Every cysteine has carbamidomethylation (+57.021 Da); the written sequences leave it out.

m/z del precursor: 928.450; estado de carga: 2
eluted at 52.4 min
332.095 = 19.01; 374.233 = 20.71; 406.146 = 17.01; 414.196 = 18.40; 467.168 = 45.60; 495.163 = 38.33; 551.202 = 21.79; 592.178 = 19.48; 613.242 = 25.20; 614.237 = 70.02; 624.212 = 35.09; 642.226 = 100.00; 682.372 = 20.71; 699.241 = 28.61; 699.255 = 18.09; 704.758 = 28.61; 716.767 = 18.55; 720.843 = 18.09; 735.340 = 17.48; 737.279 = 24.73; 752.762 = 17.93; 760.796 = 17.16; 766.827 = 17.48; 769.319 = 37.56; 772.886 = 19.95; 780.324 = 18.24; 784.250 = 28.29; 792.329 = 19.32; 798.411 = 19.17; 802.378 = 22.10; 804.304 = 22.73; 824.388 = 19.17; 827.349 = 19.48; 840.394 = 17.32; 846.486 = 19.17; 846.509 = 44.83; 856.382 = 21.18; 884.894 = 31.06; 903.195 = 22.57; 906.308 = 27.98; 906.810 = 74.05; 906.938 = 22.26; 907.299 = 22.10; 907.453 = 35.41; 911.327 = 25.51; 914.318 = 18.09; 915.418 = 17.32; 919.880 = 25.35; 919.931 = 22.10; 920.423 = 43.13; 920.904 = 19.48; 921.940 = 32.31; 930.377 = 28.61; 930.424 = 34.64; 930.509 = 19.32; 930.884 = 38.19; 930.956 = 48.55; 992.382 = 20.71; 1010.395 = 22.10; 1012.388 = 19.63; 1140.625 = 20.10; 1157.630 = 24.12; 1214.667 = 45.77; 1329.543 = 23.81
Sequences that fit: {"GGGCYFGPDVTSK(carb)ILNK": "40%"}
Precursor neutral mass: 1854.885 Da
Ion assignments: {"374.233": "y3", "846.509": "y7", "1157.630": "y10", "1214.667": "y11", "332.095": "b4", "495.163": "b5", "642.226": "b6", "699.255": "b7", "911.327": "b9", "1010.395": "b10", "1140.625": "y10-NH3", "624.212": "b6-H2O", "992.382": "b10-H2O", "467.168": "a5", "614.237": "a6", "919.931": "precursor-NH3²⁺"}

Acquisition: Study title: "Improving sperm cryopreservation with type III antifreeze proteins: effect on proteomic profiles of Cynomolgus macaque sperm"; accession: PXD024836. Conditions of this sample: organism: Macaca fascicularis; material: sperm. Proteolytic enzyme: trypsin. Note that the instrument was timsTOF Pro.